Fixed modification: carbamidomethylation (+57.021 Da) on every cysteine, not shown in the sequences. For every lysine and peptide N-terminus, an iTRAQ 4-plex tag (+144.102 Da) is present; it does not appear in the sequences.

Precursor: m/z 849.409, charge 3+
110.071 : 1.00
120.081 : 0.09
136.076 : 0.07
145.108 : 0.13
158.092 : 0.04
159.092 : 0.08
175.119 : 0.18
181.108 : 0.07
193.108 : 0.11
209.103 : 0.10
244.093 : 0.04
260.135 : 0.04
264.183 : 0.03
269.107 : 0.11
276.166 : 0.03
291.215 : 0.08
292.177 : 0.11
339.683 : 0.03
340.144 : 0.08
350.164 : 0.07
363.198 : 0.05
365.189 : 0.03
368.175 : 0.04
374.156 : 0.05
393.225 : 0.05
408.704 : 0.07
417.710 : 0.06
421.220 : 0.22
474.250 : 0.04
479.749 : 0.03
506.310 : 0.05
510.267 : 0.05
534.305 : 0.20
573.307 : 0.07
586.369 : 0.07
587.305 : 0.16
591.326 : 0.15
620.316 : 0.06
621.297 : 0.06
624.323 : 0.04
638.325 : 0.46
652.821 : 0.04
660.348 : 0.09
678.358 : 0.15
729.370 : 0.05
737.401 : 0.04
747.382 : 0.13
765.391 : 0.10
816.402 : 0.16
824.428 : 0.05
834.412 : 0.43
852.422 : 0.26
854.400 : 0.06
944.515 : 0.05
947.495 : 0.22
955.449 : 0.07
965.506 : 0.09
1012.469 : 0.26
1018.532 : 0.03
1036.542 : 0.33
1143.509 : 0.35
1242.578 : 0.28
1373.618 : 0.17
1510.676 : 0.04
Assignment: FELGSSSIAHMVMGTTDQFSTR 0.99
Formula: C106[13C]3H172N29[15N]O36S2
Calculated monoisotopic mass: 2545.2063 Da
Explained intensity: 84%
Source protein: Endoplasmic reticulum aminopeptidase 1 (Erap1, Q9EQH2)
Protein positions: 853-874
Protein's organism: Mus musculus
Peaks accounted for:
  110.071 imm. H
  638.325 y5
  834.412 b7-H2O
  1143.509 y10
  1036.542 b9
  1242.578 y11
  852.422 b7
  1012.469 y9
  947.495 b8-H2O
  421.220 b2
  534.305 b3
  175.119 y1
  1373.618 y12
  587.305 b10²⁺
  591.326 b4
  678.358 b5
  747.382 b6-H2O
  145.108 intact tag
  269.107 int. HM
  292.177 b1
  765.391 b6
  209.103 int. AH
  660.348 b5-H2O
  120.081 imm. F
  965.506 b8
  340.144 int. AHM
  955.449 y8
  181.108 int. AH-CO
  621.297 y5-NH3
  854.400 y7
  620.316 y5-H2O
  510.267 y4
  393.225 a2
  363.198 y3
  506.310 a3
  824.428 a7
  244.093 int. DQ
  368.175 y6-H2O²⁺
  1510.676 y13
  652.821 b11²⁺
  158.092 y1-NH3
  276.166 y2
  264.183 a1
  1018.532 b9-H2O

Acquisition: Sample origin: Mus musculus. Recorded for this sample: material: sperm; itraq mix: Cmtm4 knockout and wild type. The protease used was trypsin. The instrument was Q Exactive.